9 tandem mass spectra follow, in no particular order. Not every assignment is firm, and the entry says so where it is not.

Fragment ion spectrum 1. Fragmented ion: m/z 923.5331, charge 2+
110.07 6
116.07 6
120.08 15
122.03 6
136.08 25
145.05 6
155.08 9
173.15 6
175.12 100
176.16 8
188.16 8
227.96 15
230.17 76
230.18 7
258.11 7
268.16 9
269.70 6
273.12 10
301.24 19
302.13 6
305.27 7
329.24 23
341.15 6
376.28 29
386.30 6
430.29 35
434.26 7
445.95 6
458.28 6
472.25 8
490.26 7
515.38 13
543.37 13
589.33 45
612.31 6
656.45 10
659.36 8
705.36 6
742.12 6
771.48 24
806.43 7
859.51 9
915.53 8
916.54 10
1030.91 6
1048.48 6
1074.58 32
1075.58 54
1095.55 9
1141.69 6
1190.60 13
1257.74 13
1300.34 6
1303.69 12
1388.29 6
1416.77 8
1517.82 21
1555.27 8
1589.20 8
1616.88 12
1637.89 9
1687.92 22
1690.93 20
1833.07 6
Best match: [TMT6plex]-VTLLDGSLLDVSIDR via the M+1 peak, 99%
Chemical formula: C78[13C]4H142N19[15N]O27 | Residues the ladder does not order: G6-S7, S12-D14
Annotation:
175.12 y1
230.17 cleaved tag
273.12 y2-17
301.24 a1
302.13 internal DVS
329.24 b1
430.29 b2
472.25 y4-18
490.26 y4
515.38 a3
543.37 b3
589.33 y5
656.45 b4
771.48 b5
915.53 b7
916.54 b7 13C
1074.58 y10
1075.58 y10 13C
1141.69 b9

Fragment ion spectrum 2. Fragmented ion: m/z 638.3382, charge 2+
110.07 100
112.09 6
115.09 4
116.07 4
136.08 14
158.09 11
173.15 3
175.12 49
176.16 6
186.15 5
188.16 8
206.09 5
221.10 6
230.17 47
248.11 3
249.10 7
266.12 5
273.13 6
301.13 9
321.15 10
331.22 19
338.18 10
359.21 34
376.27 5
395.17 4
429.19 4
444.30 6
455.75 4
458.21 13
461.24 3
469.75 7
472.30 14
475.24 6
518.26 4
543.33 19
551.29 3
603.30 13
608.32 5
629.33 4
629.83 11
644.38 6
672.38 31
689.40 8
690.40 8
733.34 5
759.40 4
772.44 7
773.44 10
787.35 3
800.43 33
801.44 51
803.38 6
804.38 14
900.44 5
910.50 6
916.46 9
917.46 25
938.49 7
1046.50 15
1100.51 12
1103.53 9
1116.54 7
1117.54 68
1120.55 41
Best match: [TMT6plex]-EIAEQHYR via the M+1 peak, 99%
Chemical formula: C53[13C]4H88N15[15N]O17 | Residues the ladder does not order: none
Annotation:
110.07 imm H
112.09 imm R-17
136.08 imm Y
158.09 y1-17
175.12 y1
230.17 cleaved tag
266.12 internal QH
273.13 internal HY-28
301.13 internal HY
321.15 y2-17
331.22 a1
338.18 y2
359.21 b1
395.17 internal EQH
429.19 internal QHY
444.30 a2
458.21 y3-17
472.30 b2
475.24 y3
543.33 b3
603.30 y4
644.38 a4
672.38 b4
772.44 a5
773.44 a5 13C
800.43 b5
801.44 b5 13C
803.38 y6
804.38 y6 13C
916.46 y7
917.46 y7 13C

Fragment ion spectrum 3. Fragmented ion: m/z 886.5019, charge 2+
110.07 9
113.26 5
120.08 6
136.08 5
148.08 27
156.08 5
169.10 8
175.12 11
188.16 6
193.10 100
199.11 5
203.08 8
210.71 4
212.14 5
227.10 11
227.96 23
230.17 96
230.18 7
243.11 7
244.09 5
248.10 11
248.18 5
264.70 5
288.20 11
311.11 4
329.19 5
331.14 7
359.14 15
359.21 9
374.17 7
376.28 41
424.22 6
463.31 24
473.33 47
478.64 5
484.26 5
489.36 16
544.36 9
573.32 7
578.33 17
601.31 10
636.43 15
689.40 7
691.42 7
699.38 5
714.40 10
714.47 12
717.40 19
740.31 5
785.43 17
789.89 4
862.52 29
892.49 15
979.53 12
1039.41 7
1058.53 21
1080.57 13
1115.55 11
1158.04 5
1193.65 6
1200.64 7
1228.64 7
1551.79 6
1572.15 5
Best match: [TMT6plex]-ENQLAASN[Deamidated]GLAPK[TMT6plex], 98%
Chemical formula: C71[13C]8H132N18[15N]2O25 | Residues the ladder does not order: N2-Q3, A6-N8
Annotation:
230.17 cleaved tag
359.21 b1
376.28 y1
473.33 y2
544.36 y3
573.32 a3
601.31 b3
714.40 b4
714.47 y5
785.43 b5
1058.53 b8
1115.55 b9
1200.64 a10
1228.64 b10

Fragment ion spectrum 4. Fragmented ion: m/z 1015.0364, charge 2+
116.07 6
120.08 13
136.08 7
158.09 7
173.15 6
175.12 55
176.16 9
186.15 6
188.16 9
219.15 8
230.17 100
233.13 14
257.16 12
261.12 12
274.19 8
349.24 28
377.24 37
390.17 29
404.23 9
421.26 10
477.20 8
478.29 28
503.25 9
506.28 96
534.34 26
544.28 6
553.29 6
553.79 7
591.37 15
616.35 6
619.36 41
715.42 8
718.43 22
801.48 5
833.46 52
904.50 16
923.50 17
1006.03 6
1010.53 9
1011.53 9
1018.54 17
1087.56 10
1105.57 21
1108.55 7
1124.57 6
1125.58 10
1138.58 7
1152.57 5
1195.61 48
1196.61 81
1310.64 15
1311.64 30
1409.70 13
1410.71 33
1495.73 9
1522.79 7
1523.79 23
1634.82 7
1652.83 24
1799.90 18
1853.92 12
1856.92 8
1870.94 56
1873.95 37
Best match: [TMT6plex]-FEIVDANSPYEIFVR via the M+1 peak, 99%
Chemical formula: C92[13C]4H143N20[15N]O27 | Residues the ladder does not order: P9-E11
Annotation:
120.08 imm F
136.08 imm Y
158.09 y1-17
175.12 y1
230.17 cleaved tag
233.13 internal PY-28
257.16 y2-17
261.12 internal PY
274.19 y2
349.24 a1
377.24 b1
390.17 internal PYE
404.23 y3-17
421.26 y3
477.20 internal SPYE
478.29 a2
503.25 internal PYEI
506.28 b2
534.34 y4
591.37 a3
619.36 b3
718.43 b4
833.46 b5
904.50 b6
923.50 y7
1010.53 y8
1011.53 y8 13C
1018.54 b7
1087.56 b8-18
1105.57 b8
1124.57 y9
1125.58 y9 13C
1195.61 y10
1196.61 y10 13C
1310.64 y11
1311.64 y11 13C
1409.70 y12
1410.71 y12 13C
1522.79 y13
1523.79 y13 13C

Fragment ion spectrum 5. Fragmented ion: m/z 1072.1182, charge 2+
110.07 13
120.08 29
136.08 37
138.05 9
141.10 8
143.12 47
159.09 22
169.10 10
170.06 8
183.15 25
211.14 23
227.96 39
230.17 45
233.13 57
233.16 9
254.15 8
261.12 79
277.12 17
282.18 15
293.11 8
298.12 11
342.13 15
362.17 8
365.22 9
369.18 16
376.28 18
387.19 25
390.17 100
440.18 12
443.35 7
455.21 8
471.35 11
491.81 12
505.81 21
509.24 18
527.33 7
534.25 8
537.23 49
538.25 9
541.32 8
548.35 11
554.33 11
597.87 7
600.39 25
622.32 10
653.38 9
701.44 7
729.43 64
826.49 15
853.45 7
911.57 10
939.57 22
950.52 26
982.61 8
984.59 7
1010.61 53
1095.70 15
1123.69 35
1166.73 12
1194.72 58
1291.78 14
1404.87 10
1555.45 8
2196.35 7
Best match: K[TMT6plex]LEEPIALAPIPYEFIA, 90%
Chemical formula: C101[13C]4H164N19[15N]O27 | Residues the ladder does not order: K1-L2, P12-A17
Annotation:
120.08 imm F
136.08 imm Y
230.17 cleaved tag
282.18 internal PIA
390.17 internal PYE
440.18 internal YEF
443.35 a2
471.35 b2
537.23 internal PYEF
597.87 b9(2+)
600.39 b3
701.44 a4
729.43 b4
826.49 b5
911.57 a6
939.57 b6
982.61 a7
1010.61 b7
1095.70 a8
1123.69 b8
1166.73 a9
1194.72 b9
1291.78 b10
1404.87 b11

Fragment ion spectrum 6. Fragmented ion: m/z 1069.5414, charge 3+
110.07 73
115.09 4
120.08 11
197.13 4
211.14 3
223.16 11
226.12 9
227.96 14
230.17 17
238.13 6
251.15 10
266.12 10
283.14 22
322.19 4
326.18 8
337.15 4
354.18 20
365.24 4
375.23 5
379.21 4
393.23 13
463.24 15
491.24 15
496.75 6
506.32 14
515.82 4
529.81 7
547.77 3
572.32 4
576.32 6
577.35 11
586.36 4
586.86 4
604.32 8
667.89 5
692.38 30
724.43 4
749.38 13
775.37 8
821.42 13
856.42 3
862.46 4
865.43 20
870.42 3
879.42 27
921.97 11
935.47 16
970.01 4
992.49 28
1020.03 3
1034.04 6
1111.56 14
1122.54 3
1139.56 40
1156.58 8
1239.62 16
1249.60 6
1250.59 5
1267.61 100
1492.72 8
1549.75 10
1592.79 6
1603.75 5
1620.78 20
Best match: [TMT6plex]-INDK[TMT6plex]EIYLC[Carbamidomethyl]DSGAQYLDGTTDVTR via the M+1 peak, 90%
Chemical formula: C132[13C]8H223N33[15N]2O48S | Residues the ladder does not order: I1-D3, K4-E5, C9-D17, G18-D21, V22-R24
Annotation:
230.17 cleaved tag
375.23 y3
529.81 b5(2+)
572.32 b3
577.35 b6-18(2+)
586.36 b6(2+)
586.86 b6(2+) 13C
667.89 b7(2+)
724.43 b8(2+)
749.38 y7
1122.54 y10-18
1250.59 y11-18

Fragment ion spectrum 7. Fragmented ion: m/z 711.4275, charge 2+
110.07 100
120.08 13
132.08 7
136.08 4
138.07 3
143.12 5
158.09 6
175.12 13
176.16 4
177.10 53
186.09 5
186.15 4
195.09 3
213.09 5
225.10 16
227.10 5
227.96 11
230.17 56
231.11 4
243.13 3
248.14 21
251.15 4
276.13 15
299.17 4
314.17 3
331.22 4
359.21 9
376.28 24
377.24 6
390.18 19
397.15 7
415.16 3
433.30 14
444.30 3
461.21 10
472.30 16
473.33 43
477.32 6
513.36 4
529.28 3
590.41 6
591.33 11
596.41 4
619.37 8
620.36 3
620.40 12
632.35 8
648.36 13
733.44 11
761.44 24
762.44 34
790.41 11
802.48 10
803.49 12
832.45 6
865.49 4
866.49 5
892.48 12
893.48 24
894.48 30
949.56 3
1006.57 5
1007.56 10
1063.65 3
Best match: [TMT6plex]-ELFPDITK[TMT6plex] via the M+1 peak, 70% or something unlisted, 30%
Annotation:
120.08 imm F
230.17 cleaved tag
331.22 a1
359.21 b1
376.28 y1
444.30 a2
472.30 b2
477.32 y2
590.41 y3
619.37 b3
802.48 y5
803.49 y5 13C
949.56 y6

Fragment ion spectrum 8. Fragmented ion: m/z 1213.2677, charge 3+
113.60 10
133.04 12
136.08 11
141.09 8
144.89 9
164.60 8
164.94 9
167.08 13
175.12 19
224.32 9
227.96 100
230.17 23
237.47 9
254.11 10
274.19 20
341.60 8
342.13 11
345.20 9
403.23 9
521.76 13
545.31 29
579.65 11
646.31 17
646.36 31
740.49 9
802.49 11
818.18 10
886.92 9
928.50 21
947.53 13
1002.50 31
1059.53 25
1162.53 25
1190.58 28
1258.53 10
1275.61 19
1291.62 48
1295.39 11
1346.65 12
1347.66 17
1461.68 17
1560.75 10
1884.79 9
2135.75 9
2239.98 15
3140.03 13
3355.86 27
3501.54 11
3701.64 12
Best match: [TMT6plex]-LSDTPANMMTPSIFAQAAVDALC[Carbamidomethyl]PC[Carbamidomethyl]GVSVEVR via the M+1 peak, 90%
Chemical formula: C152[13C]4H255N40[15N]O50S4 | Residues the ladder does not order: L1-D3, P5-N7, P11-A18, P24-V29
Annotation:
133.04 imm C(cam)
175.12 y1
230.17 cleaved tag
274.19 y2
403.23 y3
545.31 b3
646.36 b4
928.50 b7
1002.50 y9
1059.53 b8
1162.53 y10
1190.58 b9
1275.61 y11
1291.62 b10
1346.65 y12
1347.66 y12 13C
1461.68 y13
1560.75 y14

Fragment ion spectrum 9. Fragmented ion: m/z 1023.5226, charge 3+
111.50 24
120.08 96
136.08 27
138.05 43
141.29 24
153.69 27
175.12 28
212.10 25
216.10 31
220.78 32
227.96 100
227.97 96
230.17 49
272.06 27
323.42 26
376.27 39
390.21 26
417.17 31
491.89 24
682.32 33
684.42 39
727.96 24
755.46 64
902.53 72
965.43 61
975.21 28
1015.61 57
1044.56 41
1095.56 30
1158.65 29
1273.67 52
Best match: [TMT6plex]-LLNNAFIPFGDIADIQMPADYESQR via the M+1 peak, 90%
Chemical formula: C135[13C]4H212N33[15N]O42S | Residues the ladder does not order: L1-N4, P8-M17, P18-D20, Y21-E22, S23-Q24
Annotation:
120.08 imm F
136.08 imm Y
175.12 y1
230.17 cleaved tag
390.21 y3
417.17 internal PFGD
682.32 y5
684.42 b4
755.46 b5
902.53 b6
965.43 y8
1015.61 b7

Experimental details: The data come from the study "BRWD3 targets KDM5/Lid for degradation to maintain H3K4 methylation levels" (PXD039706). This one is from Drosophila melanogaster. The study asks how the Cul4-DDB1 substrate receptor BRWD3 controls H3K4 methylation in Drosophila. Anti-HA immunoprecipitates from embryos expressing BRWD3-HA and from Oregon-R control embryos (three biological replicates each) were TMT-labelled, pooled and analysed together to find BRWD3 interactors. Conditions of this sample: material: embryos; time: 18-24 h after egg laying; extract: anti-HA immunoprecipitation; mixed conditions: BRWD3-HA IP and Oregon-R control IP, 3 replicates each. Enzyme used for proteolysis: trypsin. Peptides were fragmented with HCD and the spectra were recorded on Orbitrap Fusion.